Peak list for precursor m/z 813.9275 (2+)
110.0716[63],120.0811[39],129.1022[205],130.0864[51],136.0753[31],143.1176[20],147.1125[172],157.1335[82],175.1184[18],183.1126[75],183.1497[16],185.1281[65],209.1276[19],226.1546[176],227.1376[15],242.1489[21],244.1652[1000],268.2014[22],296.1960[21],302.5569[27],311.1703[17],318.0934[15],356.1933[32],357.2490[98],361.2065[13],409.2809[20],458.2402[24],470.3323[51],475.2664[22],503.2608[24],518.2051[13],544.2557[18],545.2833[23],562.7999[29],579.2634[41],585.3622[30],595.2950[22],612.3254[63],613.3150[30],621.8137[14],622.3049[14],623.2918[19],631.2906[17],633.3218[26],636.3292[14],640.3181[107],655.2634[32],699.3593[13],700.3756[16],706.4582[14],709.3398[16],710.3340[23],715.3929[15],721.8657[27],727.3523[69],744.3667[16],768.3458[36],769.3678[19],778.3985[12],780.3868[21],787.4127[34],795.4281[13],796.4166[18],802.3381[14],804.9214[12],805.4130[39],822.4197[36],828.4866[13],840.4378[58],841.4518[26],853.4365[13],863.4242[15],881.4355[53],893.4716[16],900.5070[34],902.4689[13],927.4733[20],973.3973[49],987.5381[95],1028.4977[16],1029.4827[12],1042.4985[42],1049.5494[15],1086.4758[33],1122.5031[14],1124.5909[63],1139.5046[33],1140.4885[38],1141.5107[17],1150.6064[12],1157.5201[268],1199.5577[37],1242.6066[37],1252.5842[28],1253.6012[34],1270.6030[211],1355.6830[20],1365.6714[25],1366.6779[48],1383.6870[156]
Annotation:
147.1125  y1 +K
244.1652  y2 +P
357.2490  y3 +L
470.3323  y4 +I
585.3622  y5 +D
787.4127  y7 +SD
900.5070  y8 +L
987.5381  y9 +S
1124.5909  y10 +H
562.7999  y10(2+)
636.3292  y11(2+) +F
721.8657  y13(2+) +GN
185.1281  b2 +AL
242.1489  b3 +G
356.1933  b4 +N
503.2608  b5 +F
640.3181  b6 +H
727.3523  b7 +S
840.4378  b8 +L
927.4733  b9 +S
1042.4985  b10 +D
1157.5201  b11 +D
579.2634  b11(2+)
1270.6030  b12 +I
1383.6870  b13 +L
129.1022  y1-H2O
130.0864  y1-NH3
226.1546  y2-H2O
227.1376  y2-NH3
622.3049  b6-H2O
623.2918  b6-NH3
709.3398  b7-H2O
822.4197  b8-H2O
1139.5046  b11-H2O
1140.4885  b11-NH3
1252.5842  b12-H2O
1365.6714  b13-H2O
157.1335  a2
475.2664  a5
612.3254  a6
699.3593  a7
1242.6066  a12
804.9214  p-H2O(2+)
805.4130  p-NH3(2+)
318.0934  int(SDD)
110.0716  imm(H)
120.0811  imm(F)
Peptide call: ALGNFHSLSDDILPK
Confidence: 0.99
Modified residues: none | Formula: C73H115N19O23 | Calculated mass: 1625.8413 Da | Precursor mass error: -0.5 ppm | Protein match: Apolipophorin (GEV33_014302, A0A8J6LD42) | Protein's organism: Tenebrio molitor | Measured neutral mass: 1625.840 Da | Order not shown by the fragments: A1-L2

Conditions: Organism of origin: Tenebrio molitor. Sample details: material: ovary; time: 1 days post-eclosion. Peptides were produced with trypsin as the protease. Precursors were fragmented using HCD; instrument: Q Exactive HF.